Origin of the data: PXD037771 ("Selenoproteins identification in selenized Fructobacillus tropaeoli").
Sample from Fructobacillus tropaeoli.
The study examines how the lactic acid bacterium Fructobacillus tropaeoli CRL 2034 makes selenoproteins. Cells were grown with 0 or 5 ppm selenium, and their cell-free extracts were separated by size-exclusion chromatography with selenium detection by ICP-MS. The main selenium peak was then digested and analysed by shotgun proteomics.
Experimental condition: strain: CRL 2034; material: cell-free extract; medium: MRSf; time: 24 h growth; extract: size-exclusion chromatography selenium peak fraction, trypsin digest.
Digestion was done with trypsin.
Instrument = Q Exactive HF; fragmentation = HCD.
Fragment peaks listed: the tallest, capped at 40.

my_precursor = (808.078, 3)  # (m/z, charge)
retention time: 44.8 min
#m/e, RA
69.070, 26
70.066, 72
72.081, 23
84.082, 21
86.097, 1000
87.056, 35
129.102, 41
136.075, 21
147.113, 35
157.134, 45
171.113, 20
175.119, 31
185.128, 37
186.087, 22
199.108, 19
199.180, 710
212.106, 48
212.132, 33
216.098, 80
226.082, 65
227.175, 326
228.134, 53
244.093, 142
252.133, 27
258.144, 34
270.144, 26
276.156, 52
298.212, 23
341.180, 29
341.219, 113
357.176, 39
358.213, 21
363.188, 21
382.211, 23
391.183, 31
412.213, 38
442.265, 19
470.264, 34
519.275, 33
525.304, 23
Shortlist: {"IINEPTAASLAYGMDKLDKDEK": "highly likely, 90%"}
Mods: none; Molecular formula: C105H172N26O37S; Calculated monoisotopic mass: 2421.2097 Da; Matched intensity: 91%; Bonds covered: 7 of 21; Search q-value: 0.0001; Taxon: Fructobacillus tropaeoli; Residues the ladder does not order: P5-D18
Assigned peaks:
147.113: y1
276.156: y2
391.183: y3
519.275: y4
227.175: b2
341.219: b3
470.264: b4
129.102: y1-H2O
258.144: y2-H2O
199.180: a2
442.265: a4
157.134: internal LA-CO
171.113: internal PT-CO
185.128: internal LA
199.108: internal PT
216.098: internal NE-CO
226.082: internal NE-H2O
228.134: internal IN
244.093: internal NE
252.133: internal PTA-H2O
270.144: internal PTA
341.180: internal PTAA
357.176: internal INE
70.066: Imm-P
84.082: Imm-K-NH3
86.097: Imm-L/I
87.056: Imm-N
136.075: Imm-Y